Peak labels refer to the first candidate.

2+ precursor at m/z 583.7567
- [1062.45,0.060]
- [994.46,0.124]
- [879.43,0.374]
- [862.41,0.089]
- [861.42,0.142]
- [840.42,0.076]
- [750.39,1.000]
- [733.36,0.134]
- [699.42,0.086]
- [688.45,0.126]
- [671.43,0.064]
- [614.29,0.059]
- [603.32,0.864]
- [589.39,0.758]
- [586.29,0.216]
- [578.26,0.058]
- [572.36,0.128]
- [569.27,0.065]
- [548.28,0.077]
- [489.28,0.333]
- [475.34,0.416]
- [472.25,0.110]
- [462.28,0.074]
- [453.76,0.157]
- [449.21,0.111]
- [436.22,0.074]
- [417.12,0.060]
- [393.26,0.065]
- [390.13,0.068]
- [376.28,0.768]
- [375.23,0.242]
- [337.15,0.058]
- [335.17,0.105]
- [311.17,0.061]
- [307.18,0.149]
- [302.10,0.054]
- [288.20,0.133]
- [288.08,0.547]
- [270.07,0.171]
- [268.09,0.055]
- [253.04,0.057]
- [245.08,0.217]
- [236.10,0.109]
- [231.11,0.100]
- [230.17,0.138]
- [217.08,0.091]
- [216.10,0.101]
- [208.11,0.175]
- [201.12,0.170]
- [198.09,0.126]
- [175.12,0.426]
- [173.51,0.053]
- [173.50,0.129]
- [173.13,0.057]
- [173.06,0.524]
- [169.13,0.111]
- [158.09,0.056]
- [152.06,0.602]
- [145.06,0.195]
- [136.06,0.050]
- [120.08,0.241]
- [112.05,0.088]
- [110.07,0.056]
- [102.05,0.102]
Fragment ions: {"y1": 175.12, "y2": 288.20, "y3": 375.23, "y4": 489.28, "y5": 603.32, "y6": 750.39, "y7": 879.43, "y8": 994.46, "b2": 173.06, "b3": 288.08, "b4": 417.12, "y1-NH3": 158.09, "y4-NH3": 472.25, "y5-NH3": 586.29, "y6-NH3": 733.36, "y7-H2O": 861.42, "b3-H2O": 270.07, "a2": 145.06, "int. SI-CO": 173.13, "int. SI": 201.12, "int. DE-CO": 217.08, "int. DE": 245.08, "int. GDE": 302.10, "imm. E": 102.05, "imm. F": 120.08}
Call: DGDEFNNSIR
Confidence: confident, 99%
Modified residues: none | Calculated mass: 1165.5000 Da | Mass error: -1.0 ppm | Matched intensity: 54% | Bonds covered: 8 of 9 | From protein: Dedicator of cytokinesis protein 5 (DOCK5, Q9H7D0) | Residues: 783-792 | Species: Homo sapiens | Neutral mass: 1165.499 Da

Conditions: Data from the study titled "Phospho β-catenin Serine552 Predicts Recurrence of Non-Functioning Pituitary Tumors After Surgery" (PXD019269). organism=Homo sapiens. Conditions of this sample: material: pituitary tumour tissue; clinical group: non-functioning pituitary tumour; extract: TiO2 phosphopeptide enrichment; tmt channels: non-invasive/non-recurrent (126), invasive (127, 129), recurrent (130); fraction: bRPLC fraction 3. The proteins underwent trypsin digestion. Data were collected with HCD fragmentation on LTQ Orbitrap.